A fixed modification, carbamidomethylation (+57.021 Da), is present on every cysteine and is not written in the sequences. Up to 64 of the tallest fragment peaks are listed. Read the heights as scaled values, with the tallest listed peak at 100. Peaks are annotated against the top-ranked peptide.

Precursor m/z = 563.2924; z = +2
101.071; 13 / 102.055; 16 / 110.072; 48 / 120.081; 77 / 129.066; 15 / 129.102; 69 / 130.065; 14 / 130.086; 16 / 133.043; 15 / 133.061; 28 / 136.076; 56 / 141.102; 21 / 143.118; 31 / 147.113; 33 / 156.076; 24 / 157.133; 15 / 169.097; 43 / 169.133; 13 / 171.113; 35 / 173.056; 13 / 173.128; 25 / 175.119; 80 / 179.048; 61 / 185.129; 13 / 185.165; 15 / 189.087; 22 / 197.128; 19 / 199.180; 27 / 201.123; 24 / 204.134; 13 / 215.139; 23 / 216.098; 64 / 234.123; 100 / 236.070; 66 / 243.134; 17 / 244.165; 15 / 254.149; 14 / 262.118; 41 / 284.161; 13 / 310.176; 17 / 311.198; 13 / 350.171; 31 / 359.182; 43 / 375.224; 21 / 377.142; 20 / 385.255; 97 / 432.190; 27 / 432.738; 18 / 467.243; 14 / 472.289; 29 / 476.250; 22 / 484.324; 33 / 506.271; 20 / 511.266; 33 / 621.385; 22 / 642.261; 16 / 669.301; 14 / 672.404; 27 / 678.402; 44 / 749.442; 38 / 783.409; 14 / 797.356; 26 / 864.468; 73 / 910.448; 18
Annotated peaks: 234.123 (a2), 385.255 (y3), 175.119 (y1), 120.081 (F immonium), 864.468 (y8), 110.072 (H immonium), 678.402 (y6), 262.118 (b2), 749.442 (y7), 484.324 (y4), 621.385 (y5), 375.224 (y7++), 506.271 (y9++), 377.142 (b3), 432.738 (y8++), 642.261 (b6), 311.198 (y5++)
Proposed peptides: {"NFDAGHVPLR": "99%"}
Modifications: none | Formula: C50H76N16O14 | Error: -2.2 ppm | Explained intensity: 39% | Cleavages seen: 8 of 9 | Neutral mass: 1124.570 Da

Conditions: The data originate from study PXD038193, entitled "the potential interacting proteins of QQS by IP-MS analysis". The biological source of the sample is Arabidopsis thaliana. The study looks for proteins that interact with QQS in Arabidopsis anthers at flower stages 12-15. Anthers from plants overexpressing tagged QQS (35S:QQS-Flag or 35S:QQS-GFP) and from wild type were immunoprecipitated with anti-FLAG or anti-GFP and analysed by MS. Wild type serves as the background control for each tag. The peptides result from digestion with trypsin. Peptides were fragmented with HCD and the spectra were recorded on LTQ.